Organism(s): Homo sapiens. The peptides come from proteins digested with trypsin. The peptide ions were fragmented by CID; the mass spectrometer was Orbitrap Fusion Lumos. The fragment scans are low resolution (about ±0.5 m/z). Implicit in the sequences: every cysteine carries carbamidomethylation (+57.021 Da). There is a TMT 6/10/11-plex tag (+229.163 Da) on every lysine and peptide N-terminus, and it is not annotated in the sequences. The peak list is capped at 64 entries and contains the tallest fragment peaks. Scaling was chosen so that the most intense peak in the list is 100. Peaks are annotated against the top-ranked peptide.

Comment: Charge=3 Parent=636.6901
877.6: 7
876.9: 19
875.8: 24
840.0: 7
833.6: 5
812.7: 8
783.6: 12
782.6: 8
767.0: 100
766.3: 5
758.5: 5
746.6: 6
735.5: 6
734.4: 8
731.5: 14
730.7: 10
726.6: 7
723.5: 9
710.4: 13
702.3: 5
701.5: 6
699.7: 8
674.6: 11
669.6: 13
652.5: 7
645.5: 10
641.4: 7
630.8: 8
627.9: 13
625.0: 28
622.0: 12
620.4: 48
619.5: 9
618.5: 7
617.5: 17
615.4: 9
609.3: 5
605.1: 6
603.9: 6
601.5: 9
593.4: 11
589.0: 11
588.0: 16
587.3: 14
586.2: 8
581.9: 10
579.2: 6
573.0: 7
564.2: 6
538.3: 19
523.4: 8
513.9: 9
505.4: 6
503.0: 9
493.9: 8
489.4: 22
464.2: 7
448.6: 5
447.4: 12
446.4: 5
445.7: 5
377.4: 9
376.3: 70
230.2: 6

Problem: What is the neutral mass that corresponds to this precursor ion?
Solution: 1907.048 Da [(m/z − 1.00728) × 3].

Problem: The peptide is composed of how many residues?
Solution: The peptide has 13 residues.

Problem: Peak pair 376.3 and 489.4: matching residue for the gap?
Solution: The difference is 113.1, which corresponds to leucine or isoleucine (L/I), residue mass 113.1.

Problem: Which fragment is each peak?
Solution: 767.0 (b12++), 376.3 (y1), 489.4 (y2), 538.3 (b8++), 617.5 (y3), 710.4 (b11++ or b5-H2O), 581.9 (b9++ or y8-H2O++), 377.4 (y1 isotope), 503.0 (b7++), 493.9 (b7-H2O++), 641.4 (b4), 726.6 (y11++), 618.5 (y3 isotope), 746.6 (y4), 833.6 (y5)

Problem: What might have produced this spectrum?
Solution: VQALSEM[Oxidation]ASEQLK [99%]

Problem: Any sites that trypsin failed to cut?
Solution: Zero.

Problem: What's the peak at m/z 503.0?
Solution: At m/z 503.0: b7++, corresponding to the first 7 residues (VQALSEM), charge 2+.

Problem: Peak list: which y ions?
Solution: y1, y2, y3, y4, y5 and y11.

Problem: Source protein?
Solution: mRNA export factor GLE1 (GLE1, Q53GS7), residues 158 to 170.